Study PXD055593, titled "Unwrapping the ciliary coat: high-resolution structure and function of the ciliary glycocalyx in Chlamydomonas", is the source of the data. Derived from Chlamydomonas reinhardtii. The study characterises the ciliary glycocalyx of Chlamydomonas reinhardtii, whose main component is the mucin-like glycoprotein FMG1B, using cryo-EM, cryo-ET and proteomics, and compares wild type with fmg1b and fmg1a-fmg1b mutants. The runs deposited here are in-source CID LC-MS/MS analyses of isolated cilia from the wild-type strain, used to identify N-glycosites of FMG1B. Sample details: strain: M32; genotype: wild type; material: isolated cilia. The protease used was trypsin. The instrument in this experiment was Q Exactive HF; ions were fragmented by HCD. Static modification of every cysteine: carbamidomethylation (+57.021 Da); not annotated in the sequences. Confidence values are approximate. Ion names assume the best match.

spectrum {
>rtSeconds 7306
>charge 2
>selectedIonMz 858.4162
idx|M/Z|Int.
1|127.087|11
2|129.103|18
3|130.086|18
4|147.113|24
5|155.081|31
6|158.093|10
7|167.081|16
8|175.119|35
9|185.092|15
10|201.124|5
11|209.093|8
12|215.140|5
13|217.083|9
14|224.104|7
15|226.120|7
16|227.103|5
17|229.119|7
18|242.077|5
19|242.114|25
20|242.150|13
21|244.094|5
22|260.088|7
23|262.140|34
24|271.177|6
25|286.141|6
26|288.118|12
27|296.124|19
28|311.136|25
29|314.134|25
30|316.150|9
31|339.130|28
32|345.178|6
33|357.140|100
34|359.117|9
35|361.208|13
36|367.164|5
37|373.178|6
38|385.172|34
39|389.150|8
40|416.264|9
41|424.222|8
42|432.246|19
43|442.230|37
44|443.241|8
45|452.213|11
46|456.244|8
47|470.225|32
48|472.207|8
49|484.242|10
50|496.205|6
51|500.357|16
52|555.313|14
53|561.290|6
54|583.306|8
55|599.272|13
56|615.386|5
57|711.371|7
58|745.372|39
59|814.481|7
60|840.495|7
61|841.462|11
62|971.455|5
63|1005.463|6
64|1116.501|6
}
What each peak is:
y(1): 147.113
y(2): 262.140
y(9): 1005.463
b(2): 217.083
b(3): 314.134
b(4): 385.172
b(5): 484.242
b(7): 711.371
y(1)-H2O: 129.103
y(1)-NH3: 130.086
b(3)-H2O: 296.124
b(4)-H2O: 367.164
a(3): 286.141
a(5): 456.244
Proposed peptides:
1) DTPAVLNVVVGCNDDK (prob. 90%)
Modifications: only the fixed ones
Formula: C71H118N20O27S
Error: -1.0 ppm
Intensity explained: 24%
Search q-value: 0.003
From protein: glyceraldehyde-3-phosphate dehydrogenase (NADP(+)) (phosphorylating) (CHLRE_07g354200v5, A8JFT3)
Organism: Chlamydomonas reinhardtii
Order taken from the database: D1-T2, L6-N7, V8-D14